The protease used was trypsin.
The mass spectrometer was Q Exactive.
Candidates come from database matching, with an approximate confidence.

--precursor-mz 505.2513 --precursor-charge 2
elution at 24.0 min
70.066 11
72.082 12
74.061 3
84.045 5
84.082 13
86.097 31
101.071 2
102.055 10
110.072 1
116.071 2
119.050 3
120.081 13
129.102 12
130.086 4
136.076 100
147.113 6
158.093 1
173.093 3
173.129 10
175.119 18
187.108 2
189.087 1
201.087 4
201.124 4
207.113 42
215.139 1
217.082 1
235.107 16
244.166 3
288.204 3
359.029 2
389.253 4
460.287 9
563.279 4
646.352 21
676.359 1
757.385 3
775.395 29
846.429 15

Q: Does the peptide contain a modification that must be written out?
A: Modifications to report: none.

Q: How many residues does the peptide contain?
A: The peptide has 9 residues.

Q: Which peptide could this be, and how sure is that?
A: {"YAEGEATLR": "very strong"}

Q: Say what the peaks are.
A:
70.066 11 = ?
72.082 12 = ?
74.061 3 = immonium T
84.045 5 = immonium E-18
84.082 13 = ?
86.097 31 = immonium L/I
101.071 2 = ?
102.055 10 = immonium E
110.072 1 = ?
116.071 2 = ?
119.050 3 = ?
120.081 13 = ?
129.102 12 = ?
130.086 4 = ?
136.076 100 = immonium Y
147.113 6 = ?
158.093 1 = y1-17
173.093 3 = internal AT
173.129 10 = ?
175.119 18 = y1
187.108 2 = ?
189.087 1 = ?
201.087 4 = internal AE
201.124 4 = ?
207.113 42 = a2
215.139 1 = internal TL
217.082 1 = ?
235.107 16 = b2
244.166 3 = ?
288.204 3 = y2
359.029 2 = ?
389.253 4 = y3
460.287 9 = y4
563.279 4 = ?
646.352 21 = y6
676.359 1 = ?
757.385 3 = y7-18
775.395 29 = y7
846.429 15 = y8

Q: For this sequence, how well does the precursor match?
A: m/z calculated: 505.2511. Resulting error: +0.4 ppm.